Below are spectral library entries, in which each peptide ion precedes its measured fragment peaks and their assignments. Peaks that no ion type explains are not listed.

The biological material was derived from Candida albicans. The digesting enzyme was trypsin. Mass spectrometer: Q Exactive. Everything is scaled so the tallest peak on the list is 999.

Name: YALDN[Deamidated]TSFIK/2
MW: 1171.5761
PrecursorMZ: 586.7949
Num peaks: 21
84.082 297 Imm-K-NH3
86.097 999 Imm-L/I
120.081 337 Imm-F
129.102 405 y1-H2O+
130.086 93 y1-NH3+
136.076 853 Imm-Y
147.113 134 y1+
157.134 70 AL-CO internal
185.129 46 AL internal
201.125 104 LD-CO internal
207.113 508 a2+
229.120 42 LD internal
235.108 326 b2+
260.198 67 y2+
407.266 50 y3+
494.297 82 y4+
595.346 192 y5+
710.373 284 y6+
825.397 246 y7+
938.481 222 y8+
1009.517 73 y9+
Estimated confidence: almost certain, 99%